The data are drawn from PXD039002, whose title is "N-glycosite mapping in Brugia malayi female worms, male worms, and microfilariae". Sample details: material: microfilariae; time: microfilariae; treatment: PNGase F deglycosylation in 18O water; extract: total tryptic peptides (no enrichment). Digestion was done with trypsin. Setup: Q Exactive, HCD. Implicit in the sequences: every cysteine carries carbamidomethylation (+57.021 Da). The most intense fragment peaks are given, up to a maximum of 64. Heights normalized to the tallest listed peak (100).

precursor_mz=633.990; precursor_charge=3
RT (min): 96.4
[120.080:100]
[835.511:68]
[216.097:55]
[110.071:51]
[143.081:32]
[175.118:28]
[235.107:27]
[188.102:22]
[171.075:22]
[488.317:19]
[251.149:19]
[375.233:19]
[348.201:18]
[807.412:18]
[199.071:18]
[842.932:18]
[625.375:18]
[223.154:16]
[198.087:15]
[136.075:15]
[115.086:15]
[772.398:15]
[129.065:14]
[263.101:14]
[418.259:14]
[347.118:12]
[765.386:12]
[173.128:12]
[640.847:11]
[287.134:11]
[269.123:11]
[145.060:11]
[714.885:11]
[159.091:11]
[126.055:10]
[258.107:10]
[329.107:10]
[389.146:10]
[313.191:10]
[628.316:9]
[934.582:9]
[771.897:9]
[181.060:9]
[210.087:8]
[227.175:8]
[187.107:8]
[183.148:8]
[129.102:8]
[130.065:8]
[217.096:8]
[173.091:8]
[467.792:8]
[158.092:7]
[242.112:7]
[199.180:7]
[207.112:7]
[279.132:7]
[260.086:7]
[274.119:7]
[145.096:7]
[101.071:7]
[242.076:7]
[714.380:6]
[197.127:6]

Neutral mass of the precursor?
The value is 1898.948 Da, the product of (m/z − 1.00728) and 3.

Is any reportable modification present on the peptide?
None.

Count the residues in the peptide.
Number of residues: 18.

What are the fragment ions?
120.080 imm(F)
835.511 y7
216.097 b2
110.071 imm(H)
143.081 internal AA
175.118 y1
235.107 internal FS
188.102 a2
488.317 y4
251.149 internal LH
375.233 y3
348.201 internal PLH
807.412 y15++
199.071 b2-NH3
842.932 y16++
625.375 y5
223.154 internal LH-CO
198.087 b2-H2O
115.086 internal AA-CO
772.398 y14++ 13C
263.101 internal DF
418.259 y7++
347.118 internal SGSD
640.847 y12++
287.134 b3
269.123 b3-H2O
145.060 internal SG
714.885 y13++ 13C
258.107 internal AAD
313.191 y5++
628.316 precursor-NH3+++
934.582 y8
771.897 y14++
217.096 internal FS-H2O
173.091 internal TA
467.792 y8++
158.092 y1-NH3
207.112 internal FS-CO
260.086 internal GSD
145.096 internal TA-CO
242.076 internal GSD-H2O
714.380 y13++
197.127 internal VP

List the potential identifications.
NTAADFSGSDVPLHISIR
Confidence in the match: 99%

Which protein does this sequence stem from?
Galectin (Bma-lec-2, A0A0H5S1P8), residues 46 to 63 (not unique: other genes encoding it, 1).

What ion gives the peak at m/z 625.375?
The peak at m/z 625.375 comes from y5, that is, the last 5 residues (HISIR), charge 1+.

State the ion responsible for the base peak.
Peak at m/z 120.080, assigned imm(F): the immonium ion of phenylalanine.

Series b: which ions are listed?
b2 and b3.